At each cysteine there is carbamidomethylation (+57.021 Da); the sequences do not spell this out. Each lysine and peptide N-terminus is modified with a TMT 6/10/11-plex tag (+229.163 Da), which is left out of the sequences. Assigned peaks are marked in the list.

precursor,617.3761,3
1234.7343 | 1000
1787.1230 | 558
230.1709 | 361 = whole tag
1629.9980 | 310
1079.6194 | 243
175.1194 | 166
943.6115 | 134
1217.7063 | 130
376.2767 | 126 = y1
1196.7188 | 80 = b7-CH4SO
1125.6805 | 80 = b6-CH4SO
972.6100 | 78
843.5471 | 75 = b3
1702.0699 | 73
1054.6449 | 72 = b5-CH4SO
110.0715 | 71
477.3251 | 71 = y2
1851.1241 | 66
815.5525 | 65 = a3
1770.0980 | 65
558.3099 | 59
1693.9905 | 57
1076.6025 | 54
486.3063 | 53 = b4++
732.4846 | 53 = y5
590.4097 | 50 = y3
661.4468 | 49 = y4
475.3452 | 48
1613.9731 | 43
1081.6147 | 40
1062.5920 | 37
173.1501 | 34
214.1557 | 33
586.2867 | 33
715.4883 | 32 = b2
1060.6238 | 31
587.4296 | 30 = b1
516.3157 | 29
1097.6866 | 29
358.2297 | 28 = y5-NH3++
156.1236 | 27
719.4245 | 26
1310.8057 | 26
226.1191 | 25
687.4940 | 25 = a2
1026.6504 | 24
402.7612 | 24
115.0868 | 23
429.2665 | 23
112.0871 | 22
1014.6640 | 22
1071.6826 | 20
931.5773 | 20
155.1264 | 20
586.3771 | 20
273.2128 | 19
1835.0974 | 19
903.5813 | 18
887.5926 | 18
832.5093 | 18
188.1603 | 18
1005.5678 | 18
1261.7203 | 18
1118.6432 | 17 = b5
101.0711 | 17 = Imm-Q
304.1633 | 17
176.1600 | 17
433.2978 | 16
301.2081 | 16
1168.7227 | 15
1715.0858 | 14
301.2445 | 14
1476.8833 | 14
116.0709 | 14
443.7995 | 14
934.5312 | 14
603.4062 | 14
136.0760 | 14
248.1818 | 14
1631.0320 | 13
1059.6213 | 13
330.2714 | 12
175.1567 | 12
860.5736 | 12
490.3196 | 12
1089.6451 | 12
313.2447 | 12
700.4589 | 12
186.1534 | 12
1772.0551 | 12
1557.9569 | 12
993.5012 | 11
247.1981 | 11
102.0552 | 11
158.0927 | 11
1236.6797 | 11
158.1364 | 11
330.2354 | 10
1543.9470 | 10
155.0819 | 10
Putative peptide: KQQQM(ox)AALTK, very likely, 90%
Mods: oxidation on M5
Chemical formula: C72[13C]12H147N18[15N]3O22S
Monoisotopic mass: 1849.1064 Da
Explained intensity: 23%
Backbone bonds with an ion: 9 of 9
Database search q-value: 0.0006
Protein match: Structural maintenance of chromosomes flexible hinge domain-containing protein 1 (SMCHD1, A6NHR9)
Protein's organism: Homo sapiens
Neutral mass: 1849.106 Da

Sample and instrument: The sample under study is from Homo sapiens. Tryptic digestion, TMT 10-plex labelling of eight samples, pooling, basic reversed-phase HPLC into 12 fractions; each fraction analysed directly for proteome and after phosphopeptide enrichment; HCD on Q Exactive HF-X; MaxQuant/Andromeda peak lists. Sample details: strain: iPSC line with NKX2-1 GFP and SFTPC tdTomato reporters; material: iPSC-derived alveolar epithelial type 2 cells; genotype: doxycycline-inducible KRAS G12D in AAVS1; extract: whole proteome; tmt mix: doxycycline vs vehicle. The digestion used trypsin. MS/MS acquired on Q Exactive HF-X. Fragments with a clear isotope pattern were recalculated as singly charged ions.